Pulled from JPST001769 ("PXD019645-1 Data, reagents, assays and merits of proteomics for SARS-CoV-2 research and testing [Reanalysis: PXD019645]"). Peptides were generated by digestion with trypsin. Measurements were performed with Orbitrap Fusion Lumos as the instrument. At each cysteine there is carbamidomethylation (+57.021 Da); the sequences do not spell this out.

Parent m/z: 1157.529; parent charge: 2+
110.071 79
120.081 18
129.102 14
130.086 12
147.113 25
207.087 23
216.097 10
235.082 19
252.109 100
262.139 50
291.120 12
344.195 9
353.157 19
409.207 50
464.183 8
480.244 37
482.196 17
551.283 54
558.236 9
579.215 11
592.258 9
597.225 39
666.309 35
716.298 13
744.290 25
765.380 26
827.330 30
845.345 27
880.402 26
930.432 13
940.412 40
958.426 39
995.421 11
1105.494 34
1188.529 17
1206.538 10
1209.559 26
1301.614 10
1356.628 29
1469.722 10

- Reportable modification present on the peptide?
  Negative.

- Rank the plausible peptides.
  1. HNTEDFTLFTLDDVDAAFDK (0.99)

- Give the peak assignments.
    147.113 y1
  262.139 y2
  409.207 y3
  480.244 y4
  551.283 y5
  666.309 y6
  765.380 y7
  880.402 y8
  995.421 y9
  1209.559 y11
  1356.628 y12
  1469.722 y13
  252.109 b2
  353.157 b3
  482.196 b4
  597.225 b5
  744.290 b6
  845.345 b7
  958.426 b8
  1105.494 b9
  1206.538 b10
  129.102 y1-H2O
  130.086 y1-NH3
  235.082 b2-NH3
  464.183 b4-H2O
  579.215 b5-H2O
  827.330 b7-H2O
  940.412 b8-H2O
  1188.529 b10-H2O
  1301.614 b11-H2O
  716.298 a6
  930.432 a8
  216.097 internal NT
  110.071 H immonium
  120.081 F immonium

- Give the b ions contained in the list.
  b2, b3, b4, b5, b6, b7, b8, b9 and b10.

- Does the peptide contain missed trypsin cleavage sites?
  No.